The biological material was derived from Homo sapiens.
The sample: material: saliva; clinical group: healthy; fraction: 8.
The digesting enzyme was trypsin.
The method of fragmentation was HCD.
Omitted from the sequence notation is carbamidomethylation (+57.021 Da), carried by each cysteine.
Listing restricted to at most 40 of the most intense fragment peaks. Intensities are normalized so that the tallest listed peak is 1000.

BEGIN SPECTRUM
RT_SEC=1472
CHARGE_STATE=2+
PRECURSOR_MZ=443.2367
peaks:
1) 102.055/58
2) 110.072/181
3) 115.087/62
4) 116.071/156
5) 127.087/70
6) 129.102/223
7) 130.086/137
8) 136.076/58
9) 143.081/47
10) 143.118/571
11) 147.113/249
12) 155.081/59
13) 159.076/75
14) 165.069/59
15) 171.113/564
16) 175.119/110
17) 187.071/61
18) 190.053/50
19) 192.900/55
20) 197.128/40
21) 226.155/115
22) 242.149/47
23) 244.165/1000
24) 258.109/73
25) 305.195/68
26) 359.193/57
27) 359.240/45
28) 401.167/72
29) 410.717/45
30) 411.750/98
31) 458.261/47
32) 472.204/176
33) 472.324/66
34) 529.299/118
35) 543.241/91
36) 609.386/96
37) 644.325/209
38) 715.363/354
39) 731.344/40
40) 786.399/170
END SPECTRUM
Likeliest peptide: VAAN[+0.9840]AVDPK
Probability correct: 0.99
Could also be: none close
Formula: C38H64N10O14; Mass error: -1.7 ppm; Intensity explained: 72%; Protein match: Cdc42-interacting protein 4 (TRIP10, Q15642); Location: 254-262; Taxon: Homo sapiens; Observed mass: 884.459 Da; Order not shown by the fragments: none
Annotation: 115.09 = int AA-CO, 129.10 = y1-H2O, 130.09 = y1-NH3, 143.08 = int AA, 143.12 = a2, 147.11 = y1, 159.08 = int AN[+0.9840]-CO, 171.11 = b2, 187.07 = int AN[+0.9840], 226.16 = y2-H2O, 242.15 = b3, 244.17 = y2, 258.11 = int AAN[+0.9840], 359.19 = y3, 401.17 = int N[+0.9840]AVD, 458.26 = y4, 529.30 = y5, 644.33 = y6, 715.36 = y7, 786.40 = y8